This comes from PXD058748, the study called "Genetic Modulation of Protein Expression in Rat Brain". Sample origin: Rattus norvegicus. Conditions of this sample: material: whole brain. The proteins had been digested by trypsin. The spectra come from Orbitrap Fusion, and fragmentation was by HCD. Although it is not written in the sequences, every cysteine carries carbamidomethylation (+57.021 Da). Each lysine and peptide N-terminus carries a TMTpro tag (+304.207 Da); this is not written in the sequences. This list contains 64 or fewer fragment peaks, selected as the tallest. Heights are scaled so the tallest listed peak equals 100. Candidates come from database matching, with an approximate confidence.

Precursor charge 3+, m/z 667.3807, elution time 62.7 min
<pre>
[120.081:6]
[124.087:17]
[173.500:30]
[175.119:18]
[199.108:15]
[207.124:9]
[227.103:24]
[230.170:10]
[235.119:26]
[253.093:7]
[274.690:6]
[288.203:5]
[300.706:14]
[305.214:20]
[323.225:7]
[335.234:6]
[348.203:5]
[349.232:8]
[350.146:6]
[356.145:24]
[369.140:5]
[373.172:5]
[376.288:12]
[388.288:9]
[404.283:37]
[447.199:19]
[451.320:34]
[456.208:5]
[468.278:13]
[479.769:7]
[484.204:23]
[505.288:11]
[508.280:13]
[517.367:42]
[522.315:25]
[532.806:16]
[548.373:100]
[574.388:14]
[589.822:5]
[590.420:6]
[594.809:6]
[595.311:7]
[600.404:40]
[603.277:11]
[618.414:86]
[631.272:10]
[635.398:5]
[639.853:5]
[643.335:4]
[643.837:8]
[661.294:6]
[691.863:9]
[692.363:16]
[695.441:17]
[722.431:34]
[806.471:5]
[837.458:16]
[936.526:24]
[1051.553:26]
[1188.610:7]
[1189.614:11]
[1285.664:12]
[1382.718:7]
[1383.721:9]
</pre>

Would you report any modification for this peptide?
No modifications to list.

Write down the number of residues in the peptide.
Peptide length = 15 residues.

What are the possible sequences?
VLTPPHDVDSLPHLR (firm, 99%)

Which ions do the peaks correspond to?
{"y1+": 175.119, "internal TP": 199.108, "internal PH-CO": 207.124, "internal PH": 235.119, "internal HD": 253.093, "y2+": 288.203, "whole tag": 305.214, "internal LPH": 348.203, "internal PHD": 350.146, "a1+": 376.288, "b1+": 404.283, "internal PPHD": 447.199, "y4-NH3+": 505.288, "b2+": 517.367, "y4+": 522.315, "b7++": 532.806, "a3+": 590.420, "y10++": 594.809, "y10++ isotope": 595.311, "b3-H2O+": 600.404, "b3+": 618.414, "y5+": 635.398, "b9++": 639.853, "y11++": 643.335, "internal PPHDVD": 661.294, "y12++": 691.863, "y6+": 722.431, "y7+": 837.458, "y8+": 936.526, "y9+": 1051.553, "y10+": 1188.610, "y10+ isotope": 1189.614, "y11+": 1285.664, "y12+": 1382.718, "y12+ isotope": 1383.721}

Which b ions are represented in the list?
b1, b2, b3, b7 and b9.

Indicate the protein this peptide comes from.
Calmodulin regulated spectrin-associated protein family, member 3 (Camsap3, A0A8I6AHT4), residues 824 to 838.